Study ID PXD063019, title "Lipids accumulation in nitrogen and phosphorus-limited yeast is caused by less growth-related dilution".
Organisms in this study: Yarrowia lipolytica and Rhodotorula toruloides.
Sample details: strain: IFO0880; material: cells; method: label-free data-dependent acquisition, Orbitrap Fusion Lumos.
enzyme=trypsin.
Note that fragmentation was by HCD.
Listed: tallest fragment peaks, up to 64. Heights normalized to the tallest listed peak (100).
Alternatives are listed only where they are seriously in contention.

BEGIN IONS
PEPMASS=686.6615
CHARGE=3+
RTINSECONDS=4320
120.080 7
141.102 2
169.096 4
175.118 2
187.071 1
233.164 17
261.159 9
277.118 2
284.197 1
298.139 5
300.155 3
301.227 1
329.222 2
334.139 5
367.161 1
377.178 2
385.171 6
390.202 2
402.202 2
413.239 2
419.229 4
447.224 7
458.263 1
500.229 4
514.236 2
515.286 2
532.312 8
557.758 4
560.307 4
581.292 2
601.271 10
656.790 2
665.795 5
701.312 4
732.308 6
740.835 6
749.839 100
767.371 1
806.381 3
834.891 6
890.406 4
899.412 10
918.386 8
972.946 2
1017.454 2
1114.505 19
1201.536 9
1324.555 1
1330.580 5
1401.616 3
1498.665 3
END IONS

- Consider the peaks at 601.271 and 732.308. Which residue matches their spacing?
  Between the peaks lies a gap of 131.037, matching methionine (M), for which the residue mass is 131.040.

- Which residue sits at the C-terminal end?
  Arginine, R.

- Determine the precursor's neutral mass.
  2056.963 Da, obtained as 3 × (m/z − 1.00728).

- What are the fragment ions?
  F immonium 120.080, int. PA-28 141.102, int. PA 169.096, y(1) 175.118, int. EG 187.071, a(2) 233.164, b(2) 261.159, int. FE 277.118, int. PAE 298.139, int. EGL 300.155, int. FEG 334.139, y(3) 377.178, int. PAES 385.171, b(3) 390.202, a(4) 419.229, b(4) 447.224, y(8)-18^2 500.229, y(4) 514.236, a(5) 532.312, y(9)^2 557.758, b(5) 560.307, int. PAESPV 581.292, y(5) 601.271, y(11)-18^2 656.790, y(11)^2 665.795, y(12)^2 701.312, y(6) 732.308, y(13)-18^2 740.835, y(13)^2 749.839, y(14)^2 806.381, y(15)^2 834.891, y(16)-18^2 890.406, y(16)^2 899.412, y(7) 918.386, y(17)^2 972.946, y(8) 1017.454, y(9) 1114.505, y(10) 1201.536, y(11) 1330.580, y(12) 1401.616, y(13) 1498.665

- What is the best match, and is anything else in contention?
  * LFEGLPAESPVWMSHSDR, 0.99

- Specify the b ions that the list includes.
  b2, b3, b4 and b5.

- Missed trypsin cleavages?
  No missed sites.

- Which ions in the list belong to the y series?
  y1, y3, y4, y5, y6, y7, y8, y9, y10, y11, y12, y13, y14, y15, y16 and y17.

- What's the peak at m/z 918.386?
  Ion: y(7). m/z: 918.386. Corresponds to the last 7 residues (WMSHSDR), charge 1+.